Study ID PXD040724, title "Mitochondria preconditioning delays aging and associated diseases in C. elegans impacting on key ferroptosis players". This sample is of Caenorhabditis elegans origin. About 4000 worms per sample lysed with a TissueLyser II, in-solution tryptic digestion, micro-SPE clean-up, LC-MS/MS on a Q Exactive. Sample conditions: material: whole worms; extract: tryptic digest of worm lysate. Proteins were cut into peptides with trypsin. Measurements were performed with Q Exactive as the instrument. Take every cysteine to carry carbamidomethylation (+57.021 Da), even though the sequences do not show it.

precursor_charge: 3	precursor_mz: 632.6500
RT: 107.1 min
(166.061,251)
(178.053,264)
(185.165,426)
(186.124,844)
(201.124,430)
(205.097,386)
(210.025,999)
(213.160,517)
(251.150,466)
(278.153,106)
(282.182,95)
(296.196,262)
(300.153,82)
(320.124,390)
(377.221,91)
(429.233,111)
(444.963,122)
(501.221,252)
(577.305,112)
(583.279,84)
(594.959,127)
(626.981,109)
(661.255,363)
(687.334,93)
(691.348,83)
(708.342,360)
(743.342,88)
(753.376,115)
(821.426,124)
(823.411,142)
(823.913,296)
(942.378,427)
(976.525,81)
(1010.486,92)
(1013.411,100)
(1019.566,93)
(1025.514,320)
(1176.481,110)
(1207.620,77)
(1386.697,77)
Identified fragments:
m/z 278.153: y2
m/z 377.221: y3
m/z 577.305: y5
m/z 708.342: y6
m/z 821.426: y7
m/z 1025.514: y9
m/z 594.959: y15+++
m/z 251.150: b2
m/z 743.342: b6
m/z 687.334: b12-NH3++
m/z 626.981: prec-NH3+++
m/z 300.153: int(AEV)
Leading candidate: IHTDFEKGFIMAEVMK (0.99)
Modifications: none | Elemental formula: C86H134N20O24S2 | Theoretical neutral mass: 1894.9321 Da | Precursor mass error: -2.1 ppm | Bond coverage: 9 of 15 | Protein: Obg-like ATPase 1 (ola-1, P91917) | Residues: 331-346 | Taxon: Caenorhabditis elegans | Measured neutral mass: 1894.928 Da